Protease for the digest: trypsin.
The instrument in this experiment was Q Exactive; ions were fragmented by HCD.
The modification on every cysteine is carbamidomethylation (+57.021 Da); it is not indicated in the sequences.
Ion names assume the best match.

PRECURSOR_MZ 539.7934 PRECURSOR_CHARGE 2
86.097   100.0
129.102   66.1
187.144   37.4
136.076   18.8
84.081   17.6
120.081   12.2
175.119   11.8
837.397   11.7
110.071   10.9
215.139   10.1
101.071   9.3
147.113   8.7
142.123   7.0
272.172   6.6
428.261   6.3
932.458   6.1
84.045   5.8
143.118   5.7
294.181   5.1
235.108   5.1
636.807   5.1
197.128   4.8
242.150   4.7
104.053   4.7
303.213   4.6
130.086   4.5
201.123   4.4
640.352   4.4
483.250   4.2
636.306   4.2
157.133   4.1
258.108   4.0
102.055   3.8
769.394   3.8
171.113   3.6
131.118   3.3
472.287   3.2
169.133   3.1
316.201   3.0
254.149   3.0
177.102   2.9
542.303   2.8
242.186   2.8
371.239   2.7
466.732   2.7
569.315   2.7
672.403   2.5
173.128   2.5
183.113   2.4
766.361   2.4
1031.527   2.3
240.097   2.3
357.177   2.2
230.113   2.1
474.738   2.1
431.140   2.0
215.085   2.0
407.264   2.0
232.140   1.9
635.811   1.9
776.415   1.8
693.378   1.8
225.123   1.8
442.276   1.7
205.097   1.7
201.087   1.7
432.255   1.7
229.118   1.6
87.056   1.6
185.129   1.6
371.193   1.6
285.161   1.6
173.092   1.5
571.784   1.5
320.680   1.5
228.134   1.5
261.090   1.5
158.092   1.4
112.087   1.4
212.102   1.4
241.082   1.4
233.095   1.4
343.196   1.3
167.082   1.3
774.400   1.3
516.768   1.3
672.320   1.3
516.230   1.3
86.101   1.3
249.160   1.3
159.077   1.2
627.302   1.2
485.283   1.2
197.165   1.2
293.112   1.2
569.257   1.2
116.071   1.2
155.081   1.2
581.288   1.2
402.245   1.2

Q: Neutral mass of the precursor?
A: With 1.00728 as the proton mass, (m/z − 1.00728) × 2 = 1077.572 Da.

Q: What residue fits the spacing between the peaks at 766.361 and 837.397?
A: Gap: 71.036 | Match: alanine (A) | Residue mass: 71.037

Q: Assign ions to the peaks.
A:
y(1)	147.113
y(2)	294.181
y(3)	407.264
y(6)	766.361
y(7)	837.397
y(8)(2+)	483.250
b(2)	242.186
b(6)	672.320
y(1)-18	129.102
y(1)-17	130.086
y(8)-17(2+)	474.738
int AEDD	431.140
E-18 immonium	84.045
K-17 immonium	84.081
L/I immonium	86.097
E immonium	102.055
F immonium	120.081

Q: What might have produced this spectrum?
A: LKAEDDLFK (99%)